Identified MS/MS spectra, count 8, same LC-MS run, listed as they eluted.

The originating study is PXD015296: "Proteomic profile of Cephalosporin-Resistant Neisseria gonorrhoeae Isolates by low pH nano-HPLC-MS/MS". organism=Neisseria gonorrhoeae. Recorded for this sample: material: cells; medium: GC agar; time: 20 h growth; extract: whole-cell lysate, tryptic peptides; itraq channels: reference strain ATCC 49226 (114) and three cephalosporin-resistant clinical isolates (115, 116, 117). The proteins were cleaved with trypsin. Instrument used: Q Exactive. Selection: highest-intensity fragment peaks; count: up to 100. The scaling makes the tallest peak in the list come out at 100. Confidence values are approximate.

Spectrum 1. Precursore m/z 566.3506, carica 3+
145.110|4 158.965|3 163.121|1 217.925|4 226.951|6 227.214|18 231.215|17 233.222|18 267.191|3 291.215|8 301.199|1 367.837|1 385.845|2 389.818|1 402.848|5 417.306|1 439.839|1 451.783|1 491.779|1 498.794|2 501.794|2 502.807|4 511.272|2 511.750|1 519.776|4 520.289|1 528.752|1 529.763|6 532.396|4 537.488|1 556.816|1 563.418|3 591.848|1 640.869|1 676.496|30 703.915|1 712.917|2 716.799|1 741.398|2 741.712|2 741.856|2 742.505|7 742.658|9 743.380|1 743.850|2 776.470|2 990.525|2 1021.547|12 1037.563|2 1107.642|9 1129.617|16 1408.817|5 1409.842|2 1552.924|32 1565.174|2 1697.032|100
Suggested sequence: (itraq4)-K(itraq4)VSSSEDLK(itraq4)K(itraq4)
Conf.: 0.90
Lower-ranked matches: none
Theoretical neutral mass: 1696.0218 Da
Bonds covered: 4 of 9
Protein match: ABC transporter substrate-binding protein (NGO_1152, Q5F7L8)
Measured neutral mass: 1696.030 Da
Fragment ions:
145.110  whole tag
291.215  y1
417.306  b1
451.783  y5-H2O++
511.272  b7++
563.418  y2
640.869  y9++
676.496  y3
703.915  b9++
1021.547  b7
1697.032  parent

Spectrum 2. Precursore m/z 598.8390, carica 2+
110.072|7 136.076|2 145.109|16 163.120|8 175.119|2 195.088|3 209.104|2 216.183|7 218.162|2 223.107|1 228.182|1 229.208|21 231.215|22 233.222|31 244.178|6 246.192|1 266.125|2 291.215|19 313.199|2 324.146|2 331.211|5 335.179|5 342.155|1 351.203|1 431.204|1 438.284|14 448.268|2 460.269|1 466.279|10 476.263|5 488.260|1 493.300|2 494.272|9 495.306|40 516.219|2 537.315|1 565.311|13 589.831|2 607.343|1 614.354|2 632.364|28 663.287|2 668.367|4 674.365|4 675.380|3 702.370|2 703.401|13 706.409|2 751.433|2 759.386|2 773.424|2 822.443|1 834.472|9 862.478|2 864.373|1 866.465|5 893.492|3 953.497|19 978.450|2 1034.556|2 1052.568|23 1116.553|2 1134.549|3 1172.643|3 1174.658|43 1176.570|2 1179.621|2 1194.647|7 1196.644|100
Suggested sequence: (itraq4)-VSYAHGFK(itraq4)
Conf.: 0.99
Lower-ranked matches: none
Theoretical neutral mass: 1195.6593 Da
Bonds covered: 7 of 7
Measured neutral mass: 1195.663 Da
Fragment ions:
110.072  H immonium
136.076  Y immonium
145.109  whole tag
216.183  a1
244.178  b1
266.125  internal-AHG
291.215  y1
313.199  b2-H2O
331.211  b2
342.155  internal-HGF
438.284  y2
466.279  a3
476.263  b3-H2O
494.272  b3
495.306  y3
537.315  a4
565.311  b4
589.831  parent-H2O++
614.354  y4-H2O
632.364  y4
702.370  b5
703.401  y5
759.386  b6
866.465  y6
953.497  y7

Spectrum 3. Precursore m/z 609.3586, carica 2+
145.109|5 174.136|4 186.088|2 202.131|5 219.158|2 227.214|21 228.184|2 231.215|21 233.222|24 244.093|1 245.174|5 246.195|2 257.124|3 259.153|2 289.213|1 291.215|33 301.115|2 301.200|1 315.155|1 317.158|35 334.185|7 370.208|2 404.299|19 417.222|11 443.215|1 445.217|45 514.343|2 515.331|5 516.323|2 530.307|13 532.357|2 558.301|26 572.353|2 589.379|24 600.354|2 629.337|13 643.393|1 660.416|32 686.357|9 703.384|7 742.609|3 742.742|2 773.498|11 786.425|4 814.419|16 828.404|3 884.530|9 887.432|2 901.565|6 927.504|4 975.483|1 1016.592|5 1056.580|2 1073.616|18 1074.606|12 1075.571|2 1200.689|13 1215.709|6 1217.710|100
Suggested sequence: (itraq4)-GDQLAGQIK(itraq4)
Conf.: 0.99
Lower-ranked matches: none
Theoretical neutral mass: 1216.7019 Da
Bonds covered: 8 of 8
Measured neutral mass: 1216.703 Da
Fragment ions:
145.109  whole tag
174.136  a1
186.088  internal-GQ
202.131  b1
244.093  internal-DQ
257.124  internal-AGQ
291.215  y1
317.158  b2
370.208  internal-QLAG
404.299  y2
417.222  a3
445.217  b3
515.331  y3-NH3
530.307  a4
532.357  y3
558.301  b4
572.353  y4-NH3
589.379  y4
600.354  parent-H2O++
629.337  b5
643.393  y5-NH3
660.416  y5
686.357  b6
773.498  y6
786.425  a7
814.419  b7
884.530  y7-NH3
901.565  y7
927.504  b8
1016.592  y8
1217.710  parent

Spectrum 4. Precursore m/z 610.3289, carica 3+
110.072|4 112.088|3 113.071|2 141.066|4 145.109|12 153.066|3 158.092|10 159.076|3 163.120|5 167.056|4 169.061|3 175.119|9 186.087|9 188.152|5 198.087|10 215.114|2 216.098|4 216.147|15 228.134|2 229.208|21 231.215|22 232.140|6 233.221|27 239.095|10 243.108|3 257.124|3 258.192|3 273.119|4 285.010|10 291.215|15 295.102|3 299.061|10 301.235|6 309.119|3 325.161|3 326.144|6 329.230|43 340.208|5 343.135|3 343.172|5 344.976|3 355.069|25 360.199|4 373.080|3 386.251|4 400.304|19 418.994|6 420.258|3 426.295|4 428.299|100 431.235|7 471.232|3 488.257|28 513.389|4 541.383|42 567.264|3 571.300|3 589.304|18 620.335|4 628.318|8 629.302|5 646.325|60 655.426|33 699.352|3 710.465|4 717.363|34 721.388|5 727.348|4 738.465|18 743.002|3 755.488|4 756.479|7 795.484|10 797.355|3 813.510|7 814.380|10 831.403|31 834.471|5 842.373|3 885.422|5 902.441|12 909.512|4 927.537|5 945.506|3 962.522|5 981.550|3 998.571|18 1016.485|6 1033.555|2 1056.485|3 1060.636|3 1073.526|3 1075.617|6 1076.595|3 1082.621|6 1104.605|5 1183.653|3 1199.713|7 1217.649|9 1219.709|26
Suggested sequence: (itraq4)-ALVINTGNANAGTGAQGR
Conf.: 0.99
Lower-ranked matches: none
Theoretical neutral mass: 1827.9673 Da
Bonds covered: 17 of 17
Measured neutral mass: 1827.965 Da
Fragment ions:
112.088  R-NH3 immonium
141.066  internal-TG-H2O
145.109  whole tag
158.092  y1-NH3
159.076  internal-TG
175.119  y1
186.087  internal-NA
188.152  a1
198.087  internal-NT-H2O
215.114  y2-NH3
216.098  internal-NT
216.147  b1
228.134  internal-IN
232.140  y2
243.108  internal-GNA
257.124  internal-ANA
273.119  internal-NTG
301.235  a2
329.230  b2
343.172  y3-NH3
360.199  y3
400.304  a3
428.299  b3
431.235  y4
471.232  y5-NH3
488.257  y5
513.389  a4
541.383  b4
571.300  y6-H2O
589.304  y6
628.318  y7-H2O
629.302  y7-NH3
646.325  y7
655.426  b5
699.352  y8-H2O
717.363  y8
738.465  b6-H2O
756.479  b6
795.484  b7-H2O
814.380  y9-NH3
831.403  y9
885.422  y10-NH3
902.441  y10
927.537  b8
981.550  b9-NH3
998.571  b9
1016.485  y11
1056.485  y12-NH3
1183.653  b11

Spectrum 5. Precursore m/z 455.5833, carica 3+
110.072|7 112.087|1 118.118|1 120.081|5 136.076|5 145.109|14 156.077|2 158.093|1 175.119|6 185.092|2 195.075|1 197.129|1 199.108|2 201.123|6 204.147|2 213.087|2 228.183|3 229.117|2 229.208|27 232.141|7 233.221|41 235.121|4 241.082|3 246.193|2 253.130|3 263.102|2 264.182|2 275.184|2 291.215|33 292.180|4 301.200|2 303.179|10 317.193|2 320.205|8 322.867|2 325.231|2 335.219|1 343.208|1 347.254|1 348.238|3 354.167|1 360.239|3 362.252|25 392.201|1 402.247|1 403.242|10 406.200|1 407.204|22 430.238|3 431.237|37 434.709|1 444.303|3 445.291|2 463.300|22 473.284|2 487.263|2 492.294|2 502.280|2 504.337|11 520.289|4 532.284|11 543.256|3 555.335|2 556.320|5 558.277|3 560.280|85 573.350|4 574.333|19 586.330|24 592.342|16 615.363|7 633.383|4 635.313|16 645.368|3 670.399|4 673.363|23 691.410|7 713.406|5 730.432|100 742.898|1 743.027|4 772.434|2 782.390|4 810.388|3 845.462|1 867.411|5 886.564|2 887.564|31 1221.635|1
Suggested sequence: (itraq4)-FDIDPEK(itraq4)GR
Conf.: 0.99
Lower-ranked matches: none
Theoretical neutral mass: 1363.7339 Da
Bonds covered: 8 of 8
Measured neutral mass: 1363.728 Da
Fragment ions:
112.087  R-NH3 immonium
120.081  F immonium
145.109  whole tag
158.093  y1-NH3
175.119  y1
232.141  y2
264.182  a1
292.180  b1
317.193  y4++
407.204  b2
492.294  a3
502.280  b3-H2O
504.337  y3
520.289  b3
556.320  internal-PEK(itraq4)G
615.363  y4-H2O
633.383  y4
635.313  b4
713.406  y5-NH3
730.432  y5
845.462  y6
Likely also present: (itraq4)-SAQEIVETAK(itraq4) (3+), giving y1 291.215, b2 303.179, y2 362.252, b3 431.237, y3 463.300, b4 560.280, y4 592.342, b5 673.363, y5 691.410, b6 772.434

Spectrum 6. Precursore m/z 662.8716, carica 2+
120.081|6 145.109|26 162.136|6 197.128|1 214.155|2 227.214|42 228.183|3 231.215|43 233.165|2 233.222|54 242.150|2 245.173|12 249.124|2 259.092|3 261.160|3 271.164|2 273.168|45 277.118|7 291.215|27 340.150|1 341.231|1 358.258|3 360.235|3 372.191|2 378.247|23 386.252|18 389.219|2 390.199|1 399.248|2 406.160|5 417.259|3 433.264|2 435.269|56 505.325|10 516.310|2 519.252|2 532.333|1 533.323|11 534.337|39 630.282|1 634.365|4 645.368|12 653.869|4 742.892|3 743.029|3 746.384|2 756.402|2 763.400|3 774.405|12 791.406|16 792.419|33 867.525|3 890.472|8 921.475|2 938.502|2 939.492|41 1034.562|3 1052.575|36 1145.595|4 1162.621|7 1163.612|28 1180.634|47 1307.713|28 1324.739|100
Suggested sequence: (itraq4)-QLFEEVGSK(itraq4)
Conf.: 0.99
Lower-ranked matches: none
Theoretical neutral mass: 1323.7278 Da
Bonds covered: 7 of 8
Measured neutral mass: 1323.729 Da
Fragment ions:
120.081  F immonium
145.109  whole tag
233.165  internal-LF-CO
245.173  a1
249.124  internal-FE-CO
259.092  internal-EE
261.160  internal-LF
273.168  b1
277.118  internal-FE
291.215  y1
358.258  a2
360.235  y2-H2O
378.247  y2
386.252  b2
406.160  internal-FEE
417.259  y3-H2O
435.269  y3
505.325  a3
533.323  b3
534.337  y4
645.368  y5-H2O
653.869  parent-H2O++
774.405  y6-H2O
791.406  b5
792.419  y6
890.472  b6
921.475  y7-H2O
939.492  y7
1034.562  y8-H2O
1052.575  y8
1324.739  parent

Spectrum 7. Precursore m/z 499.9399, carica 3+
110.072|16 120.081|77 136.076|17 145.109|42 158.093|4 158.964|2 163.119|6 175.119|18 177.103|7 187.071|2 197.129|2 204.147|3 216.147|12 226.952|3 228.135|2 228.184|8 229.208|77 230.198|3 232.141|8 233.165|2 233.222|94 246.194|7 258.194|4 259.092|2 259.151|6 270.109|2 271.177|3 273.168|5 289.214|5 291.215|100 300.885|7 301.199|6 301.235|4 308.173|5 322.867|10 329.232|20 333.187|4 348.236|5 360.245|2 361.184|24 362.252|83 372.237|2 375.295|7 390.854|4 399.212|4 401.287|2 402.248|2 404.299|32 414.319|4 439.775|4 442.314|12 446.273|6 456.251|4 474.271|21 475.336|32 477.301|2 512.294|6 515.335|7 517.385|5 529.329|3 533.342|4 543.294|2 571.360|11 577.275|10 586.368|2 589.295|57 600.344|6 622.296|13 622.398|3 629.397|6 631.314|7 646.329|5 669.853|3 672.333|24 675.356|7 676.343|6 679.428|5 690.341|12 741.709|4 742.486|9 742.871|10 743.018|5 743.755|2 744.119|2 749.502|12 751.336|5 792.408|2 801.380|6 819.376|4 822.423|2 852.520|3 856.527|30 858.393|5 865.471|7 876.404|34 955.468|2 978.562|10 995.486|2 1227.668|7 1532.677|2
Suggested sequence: (itraq4)-SELDTEGFLAK(itraq4)
Conf.: 0.99
Lower-ranked matches: none
Theoretical neutral mass: 1496.7966 Da
Bonds covered: 10 of 10
Measured neutral mass: 1496.798 Da
Fragment ions:
120.081  F immonium
145.109  whole tag
187.071  internal-EG
204.147  a1
232.141  b1
291.215  y1
333.187  a2
361.184  b2
362.252  y2
446.273  a3
474.271  b3
475.336  y3
589.295  b4
622.398  y4
672.333  b5-H2O
679.428  y5
690.341  b5
801.380  b6-H2O
858.393  b7-H2O
876.404  b7

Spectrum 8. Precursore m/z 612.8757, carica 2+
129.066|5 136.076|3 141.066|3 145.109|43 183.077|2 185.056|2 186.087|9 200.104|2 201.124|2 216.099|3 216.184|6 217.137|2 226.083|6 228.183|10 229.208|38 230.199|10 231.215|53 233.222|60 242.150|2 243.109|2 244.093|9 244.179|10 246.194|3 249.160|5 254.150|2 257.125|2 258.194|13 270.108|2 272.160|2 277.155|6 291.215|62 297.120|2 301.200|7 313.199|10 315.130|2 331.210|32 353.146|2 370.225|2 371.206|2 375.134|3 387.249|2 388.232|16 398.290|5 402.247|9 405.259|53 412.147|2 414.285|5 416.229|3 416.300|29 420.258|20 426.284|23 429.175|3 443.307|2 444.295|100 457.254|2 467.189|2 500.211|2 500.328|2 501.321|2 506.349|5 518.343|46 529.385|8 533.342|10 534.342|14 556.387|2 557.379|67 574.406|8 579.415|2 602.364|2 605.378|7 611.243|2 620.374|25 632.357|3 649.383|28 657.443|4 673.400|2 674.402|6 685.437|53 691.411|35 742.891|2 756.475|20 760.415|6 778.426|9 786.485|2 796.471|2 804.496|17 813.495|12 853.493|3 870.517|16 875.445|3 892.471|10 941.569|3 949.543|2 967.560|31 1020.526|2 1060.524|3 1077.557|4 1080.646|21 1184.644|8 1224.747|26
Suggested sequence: (itraq4)-IYLASLEK(itraq4)
Conf.: 0.99
Lower-ranked matches: none
Theoretical neutral mass: 1223.7369 Da
Bonds covered: 7 of 7
Measured neutral mass: 1223.737 Da
Fragment ions:
136.076  Y immonium
145.109  whole tag
230.199  a1
254.150  internal-LAS-H2O
258.194  b1
272.160  internal-LAS
291.215  y1
402.247  y2-H2O
420.258  y2
506.349  a3
533.342  y3
534.342  b3
602.364  y4-H2O
605.378  b4
620.374  y4
673.400  y5-H2O
674.402  b5-H2O
691.411  y5
786.485  y6-H2O
804.496  y6
949.543  y7-H2O
967.560  y7
1224.747  parent
Likely also present: (itraq4)-VSIIQAGGANEMLNK(itraq4) (3+), giving b2 331.210, y2 405.259, b3 444.295, y3 518.343, b4 557.379, y4 649.383, b5 685.437, b6 756.475, y5 778.426, b7 813.495, b8 870.517, y6 892.471, y8 1020.526, b11 1184.644